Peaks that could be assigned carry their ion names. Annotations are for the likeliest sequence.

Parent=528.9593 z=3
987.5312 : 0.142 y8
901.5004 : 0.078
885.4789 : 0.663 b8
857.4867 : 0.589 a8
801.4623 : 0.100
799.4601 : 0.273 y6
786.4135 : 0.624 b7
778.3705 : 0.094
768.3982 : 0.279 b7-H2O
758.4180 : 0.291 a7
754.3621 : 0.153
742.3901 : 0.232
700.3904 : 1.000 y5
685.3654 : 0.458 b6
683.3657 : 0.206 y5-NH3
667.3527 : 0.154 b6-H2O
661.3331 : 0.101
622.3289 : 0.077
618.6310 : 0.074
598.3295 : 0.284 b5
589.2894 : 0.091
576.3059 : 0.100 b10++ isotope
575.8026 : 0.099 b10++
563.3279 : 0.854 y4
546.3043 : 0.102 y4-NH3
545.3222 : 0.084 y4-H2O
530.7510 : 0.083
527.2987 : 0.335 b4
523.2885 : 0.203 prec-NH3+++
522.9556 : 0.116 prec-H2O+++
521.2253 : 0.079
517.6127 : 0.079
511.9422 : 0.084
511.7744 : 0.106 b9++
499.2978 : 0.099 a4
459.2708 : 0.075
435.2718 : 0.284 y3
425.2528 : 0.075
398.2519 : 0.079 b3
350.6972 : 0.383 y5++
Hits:
1. RLQEASTVHQFIR: 99%
Modifications: none
Elemental formula: C69H113N23O20
Specificity: one end was not made by the enzyme

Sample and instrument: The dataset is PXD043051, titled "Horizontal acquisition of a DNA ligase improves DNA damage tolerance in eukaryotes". The biological material was derived from Adineta vaga. Sample conditions: material: whole animal soluble protein extract. Proteolysis was carried out with trypsin. Tandem mass spectra were obtained on timsTOF Pro.